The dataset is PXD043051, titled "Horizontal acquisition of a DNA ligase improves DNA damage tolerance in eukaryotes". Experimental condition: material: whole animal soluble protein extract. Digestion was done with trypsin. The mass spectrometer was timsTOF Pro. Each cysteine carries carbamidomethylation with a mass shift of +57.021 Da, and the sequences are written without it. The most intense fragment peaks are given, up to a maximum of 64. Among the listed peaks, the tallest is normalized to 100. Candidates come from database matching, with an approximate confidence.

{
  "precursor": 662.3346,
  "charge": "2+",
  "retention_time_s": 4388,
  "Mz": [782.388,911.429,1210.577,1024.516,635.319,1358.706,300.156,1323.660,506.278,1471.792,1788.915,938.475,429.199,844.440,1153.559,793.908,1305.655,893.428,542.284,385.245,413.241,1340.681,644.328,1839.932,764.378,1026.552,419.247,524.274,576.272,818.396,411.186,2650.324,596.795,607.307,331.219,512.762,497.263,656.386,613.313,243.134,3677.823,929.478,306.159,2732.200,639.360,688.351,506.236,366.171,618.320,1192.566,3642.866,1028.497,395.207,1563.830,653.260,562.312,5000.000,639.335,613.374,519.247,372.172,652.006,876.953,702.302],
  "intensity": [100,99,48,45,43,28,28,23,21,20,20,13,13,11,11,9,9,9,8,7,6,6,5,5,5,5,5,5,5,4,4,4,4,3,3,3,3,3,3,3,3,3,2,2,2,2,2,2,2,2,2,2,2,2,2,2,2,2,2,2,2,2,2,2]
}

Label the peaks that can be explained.
| m/z | ion |
|---|---|
| 306.159 | y2+ +MR |
| 419.247 | y3+ +L |
| 506.278 | y4+ +S |
| 635.319 | y5+ +E |
| 782.388 | y6+ +F |
| 911.429 | y7+ +E |
| 1024.516 | y8+ +L |
| 512.762 | y8++ |
| 1153.559 | y9+ +E |
| 1210.577 | y10+ +G |
| 300.156 | b3+ +IGE |
| 413.241 | b4+ +L |
| 542.284 | b5+ +E |
| 818.396 | b7+ +FE |
| 764.378 | y6-H2O+ |
| 893.428 | y7-H2O+ |
| 1192.566 | y10-H2O+ |
| 596.795 | y10-H2O++ |
| 524.274 | b5-H2O+ |
| 385.245 | a4+ |
| 1323.660 | prec+ |
| 243.134 | int EL |
| 429.199 | int GELE |
| 519.247 | int ELEF |

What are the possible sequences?
IGELEFESLMR (99%)

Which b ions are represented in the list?
b3, b4, b5 and b7.